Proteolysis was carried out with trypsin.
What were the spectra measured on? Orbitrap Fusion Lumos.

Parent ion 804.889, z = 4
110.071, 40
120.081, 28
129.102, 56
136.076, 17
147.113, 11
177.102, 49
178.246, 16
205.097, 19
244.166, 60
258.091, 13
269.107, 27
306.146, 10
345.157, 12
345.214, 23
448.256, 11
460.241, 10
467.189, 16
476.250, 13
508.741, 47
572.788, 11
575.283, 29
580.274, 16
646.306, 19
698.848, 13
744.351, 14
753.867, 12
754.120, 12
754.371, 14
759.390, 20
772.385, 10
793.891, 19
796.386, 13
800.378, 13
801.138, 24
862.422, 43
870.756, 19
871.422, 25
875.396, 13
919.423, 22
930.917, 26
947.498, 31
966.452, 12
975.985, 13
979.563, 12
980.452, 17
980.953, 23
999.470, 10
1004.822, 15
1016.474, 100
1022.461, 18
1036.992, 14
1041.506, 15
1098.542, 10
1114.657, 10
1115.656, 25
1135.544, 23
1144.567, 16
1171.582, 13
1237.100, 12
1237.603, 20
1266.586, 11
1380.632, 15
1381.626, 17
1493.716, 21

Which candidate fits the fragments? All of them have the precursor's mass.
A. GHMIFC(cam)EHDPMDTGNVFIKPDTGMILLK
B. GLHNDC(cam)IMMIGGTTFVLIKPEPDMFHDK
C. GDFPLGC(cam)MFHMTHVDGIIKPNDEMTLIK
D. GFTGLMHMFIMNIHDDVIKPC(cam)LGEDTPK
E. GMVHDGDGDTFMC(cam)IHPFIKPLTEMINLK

Answer: D
Ion types: b and y; matched: 3 for A, 2 for B, 1 for C, 33 for D and 2 for E.

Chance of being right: 99%
Fragment annotation: 110.071 -> H immonium, 120.081 -> F immonium, 129.102 -> y1-H2O, 147.113 -> y1, 177.102 -> a2, 205.097 -> b2, 244.166 -> y2, 258.091 -> internal-PC(cam), 269.107 -> internal-MH, 306.146 -> b3, 345.157 -> b4-H2O, 345.214 -> y3, 448.256 -> a5, 460.241 -> y4, 467.189 -> internal-HDDV, 476.250 -> b5, 508.741 -> y9++, 572.788 -> y10++, 575.283 -> y15+++, 646.306 -> y6, 744.351 -> b7, 753.867 -> y26++++, 754.120 -> y26++++ M+1, 754.371 -> y26++++ M+2, 759.390 -> y7, 793.891 -> y14++, 862.422 -> y15++, 870.756 -> y22+++, 875.396 -> b8, 919.423 -> y8, 930.917 -> b16++, 975.985 -> y17++, 980.452 -> b17++, 980.953 -> b17++ M+1, 1004.822 -> y26+++, 1016.474 -> y9, 1022.461 -> b9, 1036.992 -> b18++, 1041.506 -> y18++, 1135.544 -> b10, 1144.567 -> y10, 1171.582 -> y20++, 1237.100 -> y21++, 1237.603 -> y21++ M+1, 1266.586 -> b11, 1380.632 -> b12, 1381.626 -> b12 M+1, 1493.716 -> b13